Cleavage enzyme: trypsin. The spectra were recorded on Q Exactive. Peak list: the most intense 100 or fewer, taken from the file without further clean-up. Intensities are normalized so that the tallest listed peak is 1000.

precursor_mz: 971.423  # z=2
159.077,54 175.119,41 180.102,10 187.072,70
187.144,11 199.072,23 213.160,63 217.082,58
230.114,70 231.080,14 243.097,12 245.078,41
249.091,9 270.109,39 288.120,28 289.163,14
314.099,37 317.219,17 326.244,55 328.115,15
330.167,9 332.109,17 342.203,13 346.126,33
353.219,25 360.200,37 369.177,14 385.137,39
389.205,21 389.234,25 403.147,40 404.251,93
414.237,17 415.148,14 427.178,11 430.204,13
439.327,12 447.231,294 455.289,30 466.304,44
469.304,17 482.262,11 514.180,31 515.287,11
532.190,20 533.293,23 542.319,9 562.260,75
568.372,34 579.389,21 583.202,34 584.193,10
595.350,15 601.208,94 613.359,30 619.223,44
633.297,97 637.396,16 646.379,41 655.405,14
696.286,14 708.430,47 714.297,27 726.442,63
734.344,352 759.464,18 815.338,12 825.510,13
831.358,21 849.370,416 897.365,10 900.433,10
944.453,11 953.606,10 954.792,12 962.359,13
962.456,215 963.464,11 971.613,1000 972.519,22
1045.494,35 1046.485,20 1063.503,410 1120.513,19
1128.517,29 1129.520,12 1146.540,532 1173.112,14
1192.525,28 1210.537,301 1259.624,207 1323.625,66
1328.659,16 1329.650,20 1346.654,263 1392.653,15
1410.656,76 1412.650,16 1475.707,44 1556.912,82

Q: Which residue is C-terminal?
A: That is arginine (R).

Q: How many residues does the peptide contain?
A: A total of 18 residues.

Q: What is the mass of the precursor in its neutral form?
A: That works out to 1940.831 Da: (m/z − 1.00728) × 2.

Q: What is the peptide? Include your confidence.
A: DATDESIM(+15.99)TLDTADSANR [high]

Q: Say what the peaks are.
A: 159.077 a2, 175.119 y1, 187.072 b2, 199.072 int(TD-H2O), 217.082 int(TD), 231.080 int(M(+15.99)T-H2O), 245.078 int(DE), 249.091 int(M(+15.99)T), 270.109 b3-H2O, 288.120 b3, 289.163 y2, 314.099 int(DES-H2O), 328.115 int(TDE-H2O), 330.167 int(ESI), 332.109 int(DES), 346.126 int(TDE), 360.200 y3, 385.137 b4-H2O, 403.147 b4, 430.204 y4-NH3, 447.231 y4, 514.180 b5-H2O, 532.190 b5, 562.260 y5, 601.208 b6-H2O, 619.223 b6, 633.297 y6, 714.297 b7-H2O, 734.344 y7, 815.338 b8-CH4SO, 831.358 y8-H2O, 849.370 y8, 944.453 y9-H2O, 962.456 y9, 963.464 y9 13C, 1045.494 y10-H2O, 1063.503 y10, 1146.540 y11-CH4SO, 1192.525 y11-H2O, 1210.537 y11, 1259.624 y12-CH4SO, 1323.625 y12, 1346.654 y13-CH4SO, 1392.653 y13-H2O, 1410.656 y13, 1475.707 y14-CH4SO

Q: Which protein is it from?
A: Flagellin (flaB, A0A0B7GSK7, Treponema phagedenis), residues 181 to 198.

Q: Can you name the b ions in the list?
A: b2, b3, b4, b5 and b6.